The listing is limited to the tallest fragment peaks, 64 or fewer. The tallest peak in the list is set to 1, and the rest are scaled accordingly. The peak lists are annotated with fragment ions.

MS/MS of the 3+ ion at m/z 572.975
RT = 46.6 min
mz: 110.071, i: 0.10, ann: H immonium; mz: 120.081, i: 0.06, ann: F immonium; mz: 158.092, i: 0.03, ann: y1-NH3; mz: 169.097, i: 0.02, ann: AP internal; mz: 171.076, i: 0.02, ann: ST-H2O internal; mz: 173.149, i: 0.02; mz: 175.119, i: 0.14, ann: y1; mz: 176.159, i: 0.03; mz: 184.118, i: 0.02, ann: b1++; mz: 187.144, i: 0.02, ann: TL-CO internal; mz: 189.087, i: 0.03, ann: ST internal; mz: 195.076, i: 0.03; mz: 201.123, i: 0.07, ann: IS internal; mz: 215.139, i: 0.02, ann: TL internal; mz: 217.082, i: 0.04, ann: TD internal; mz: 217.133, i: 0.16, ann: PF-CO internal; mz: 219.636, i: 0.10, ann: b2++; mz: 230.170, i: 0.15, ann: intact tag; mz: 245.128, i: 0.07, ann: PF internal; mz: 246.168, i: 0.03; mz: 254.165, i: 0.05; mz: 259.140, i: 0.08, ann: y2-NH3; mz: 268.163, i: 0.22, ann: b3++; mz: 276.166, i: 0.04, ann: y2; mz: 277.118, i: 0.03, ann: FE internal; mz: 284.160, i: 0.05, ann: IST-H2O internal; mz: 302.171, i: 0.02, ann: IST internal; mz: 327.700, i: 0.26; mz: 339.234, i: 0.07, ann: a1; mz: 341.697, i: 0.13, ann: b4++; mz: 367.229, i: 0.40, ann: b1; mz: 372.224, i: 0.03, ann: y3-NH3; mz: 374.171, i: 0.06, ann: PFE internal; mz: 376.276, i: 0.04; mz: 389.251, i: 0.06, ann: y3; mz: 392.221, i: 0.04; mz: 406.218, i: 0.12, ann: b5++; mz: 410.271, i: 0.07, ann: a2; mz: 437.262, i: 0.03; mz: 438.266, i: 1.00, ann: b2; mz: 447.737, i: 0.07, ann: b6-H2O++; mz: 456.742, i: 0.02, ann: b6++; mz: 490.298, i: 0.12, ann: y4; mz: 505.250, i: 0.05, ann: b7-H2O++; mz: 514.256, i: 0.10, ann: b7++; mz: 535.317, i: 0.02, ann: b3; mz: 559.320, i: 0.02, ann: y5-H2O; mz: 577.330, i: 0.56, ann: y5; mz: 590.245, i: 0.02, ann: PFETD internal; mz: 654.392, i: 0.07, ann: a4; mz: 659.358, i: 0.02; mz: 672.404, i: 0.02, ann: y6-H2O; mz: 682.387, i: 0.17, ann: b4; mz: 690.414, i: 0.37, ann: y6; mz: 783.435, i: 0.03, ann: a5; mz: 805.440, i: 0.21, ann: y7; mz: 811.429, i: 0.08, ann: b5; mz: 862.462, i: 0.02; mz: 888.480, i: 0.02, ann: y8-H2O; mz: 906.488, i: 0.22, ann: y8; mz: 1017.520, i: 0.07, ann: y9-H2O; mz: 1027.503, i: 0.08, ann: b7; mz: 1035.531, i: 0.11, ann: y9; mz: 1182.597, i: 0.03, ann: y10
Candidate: [+229.1629]-HAPFETDISTLTR
Confidence: firm
Share of listed intensity explained: 91%
Bond coverage: 12 of 12
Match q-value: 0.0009
Order not shown by the fragments: none

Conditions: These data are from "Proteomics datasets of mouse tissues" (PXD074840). Sample species: Mus musculus. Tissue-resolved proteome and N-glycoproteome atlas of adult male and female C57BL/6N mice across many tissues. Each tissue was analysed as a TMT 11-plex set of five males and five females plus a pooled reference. Recorded for this sample: strain: C57BL/6N; sex: male and female mixed in TMT set. Protein digestion was performed with trypsin. Data were collected with HCD fragmentation on Orbitrap Exploris 240.